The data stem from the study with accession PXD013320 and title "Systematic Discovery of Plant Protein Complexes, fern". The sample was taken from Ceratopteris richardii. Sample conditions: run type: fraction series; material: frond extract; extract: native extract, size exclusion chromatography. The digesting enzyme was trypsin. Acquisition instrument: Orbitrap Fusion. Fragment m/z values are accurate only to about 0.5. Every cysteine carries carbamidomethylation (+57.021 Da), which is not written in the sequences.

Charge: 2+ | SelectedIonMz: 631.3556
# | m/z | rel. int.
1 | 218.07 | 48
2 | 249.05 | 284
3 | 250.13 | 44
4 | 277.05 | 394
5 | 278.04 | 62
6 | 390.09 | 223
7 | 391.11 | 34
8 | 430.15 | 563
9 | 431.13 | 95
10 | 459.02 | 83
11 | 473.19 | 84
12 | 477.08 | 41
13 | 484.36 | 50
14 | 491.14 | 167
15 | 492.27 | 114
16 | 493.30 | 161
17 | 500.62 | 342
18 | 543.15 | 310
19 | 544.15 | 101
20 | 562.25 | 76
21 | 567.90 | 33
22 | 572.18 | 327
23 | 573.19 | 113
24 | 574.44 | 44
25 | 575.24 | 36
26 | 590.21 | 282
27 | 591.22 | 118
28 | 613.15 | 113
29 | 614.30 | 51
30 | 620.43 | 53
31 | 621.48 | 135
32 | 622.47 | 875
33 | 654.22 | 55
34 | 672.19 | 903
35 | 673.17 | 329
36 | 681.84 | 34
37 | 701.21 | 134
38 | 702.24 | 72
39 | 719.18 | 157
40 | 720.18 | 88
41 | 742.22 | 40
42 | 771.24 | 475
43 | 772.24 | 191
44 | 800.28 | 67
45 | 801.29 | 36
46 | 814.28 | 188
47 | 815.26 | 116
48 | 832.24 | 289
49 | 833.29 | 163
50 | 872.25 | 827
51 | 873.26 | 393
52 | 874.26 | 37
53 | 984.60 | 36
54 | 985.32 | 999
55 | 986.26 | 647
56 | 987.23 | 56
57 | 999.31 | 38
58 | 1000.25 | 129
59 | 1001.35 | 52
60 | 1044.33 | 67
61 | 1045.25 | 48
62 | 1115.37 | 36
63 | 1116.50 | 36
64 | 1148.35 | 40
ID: IYLTVELPDAK
Estimated probability: 0.99
Other contenders: none close
PTMs: none
Molecular formula: C59H96N12O18
Calculated monoisotopic mass: 1260.6966 Da
Explained intensity: 85%
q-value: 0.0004
Source protein: CS domain-containing protein (KP509_31G034300, A0A8T2QYS4)
Location: 16-26
Protein's organism: Ceratopteris richardii
Residues the ladder does not order: P8-D9
Annotated peaks: 218.07 [y2], 249.05 [a2], 277.05 [b2], 390.09 [b3], 391.11 [b3 iso1], 430.15 [y4], 431.13 [y4 iso1], 473.19 [b4-H2O], 491.14 [b4], 493.30 [y9²⁺], 543.15 [y5], 544.15 [y5 iso1], 562.25 [a5], 572.18 [b5-H2O], 573.19 [b5-H2O iso1], 590.21 [b5], 591.22 [b5 iso1], 622.47 [p-H2O²⁺], 654.22 [y6-H2O], 672.19 [y6], 673.17 [y6 iso1], 701.21 [b6-H2O], 719.18 [b6], 720.18 [b6 iso1], 771.24 [y7], 772.24 [y7 iso1], 814.28 [b7-H2O], 815.26 [b7-H2O iso1], 832.24 [b7], 833.29 [b7 iso1], 872.25 [y8], 873.26 [y8 iso1], 985.32 [y9], 986.26 [y9 iso1], 1044.33 [b9], 1045.25 [b9 iso1], 1115.37 [b10], 1148.35 [y10]